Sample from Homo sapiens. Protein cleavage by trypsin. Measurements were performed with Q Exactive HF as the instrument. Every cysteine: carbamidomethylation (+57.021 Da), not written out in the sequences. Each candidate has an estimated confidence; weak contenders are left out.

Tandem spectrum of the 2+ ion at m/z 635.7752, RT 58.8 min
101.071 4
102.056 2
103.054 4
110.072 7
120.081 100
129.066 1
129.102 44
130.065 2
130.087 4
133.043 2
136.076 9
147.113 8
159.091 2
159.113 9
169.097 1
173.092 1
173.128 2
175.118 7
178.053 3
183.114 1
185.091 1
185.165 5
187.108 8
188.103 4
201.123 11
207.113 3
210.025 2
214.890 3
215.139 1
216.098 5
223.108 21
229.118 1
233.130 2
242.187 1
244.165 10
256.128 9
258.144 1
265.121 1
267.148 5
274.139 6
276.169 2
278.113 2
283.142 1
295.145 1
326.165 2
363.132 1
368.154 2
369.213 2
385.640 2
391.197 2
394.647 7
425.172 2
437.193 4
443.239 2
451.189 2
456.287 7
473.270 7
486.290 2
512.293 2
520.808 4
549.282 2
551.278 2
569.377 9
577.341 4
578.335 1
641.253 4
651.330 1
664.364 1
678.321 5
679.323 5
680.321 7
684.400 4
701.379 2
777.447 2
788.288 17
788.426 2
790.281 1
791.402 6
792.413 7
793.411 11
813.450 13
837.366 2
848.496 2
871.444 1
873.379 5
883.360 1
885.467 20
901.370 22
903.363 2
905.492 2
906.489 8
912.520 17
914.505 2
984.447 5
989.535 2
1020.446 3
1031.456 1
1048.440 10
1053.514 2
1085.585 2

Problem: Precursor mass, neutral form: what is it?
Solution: A neutral mass of 1269.536 Da follows from (m/z − 1.00728) × 2.

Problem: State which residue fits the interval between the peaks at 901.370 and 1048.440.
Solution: Observed difference: 147.070. Matching residue: phenylalanine (F). Residue mass: 147.068.

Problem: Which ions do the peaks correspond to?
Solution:
- y2, 223.108
- b3, 368.154
- b6, 641.253
- b7, 788.288
- b7++, 394.647
- b8, 901.370
- b8++, 451.189
- b9, 1048.440
- b7-H2O++, 385.640
- b8-H2O, 883.360
- b9-CH4SO, 984.447
- a8, 873.379
- a9, 1020.446
- imm E, 102.056
- imm H, 110.072
- imm F, 120.081

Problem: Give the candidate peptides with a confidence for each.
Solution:
#1 TEHGSEM(+15.99)LFFG (high)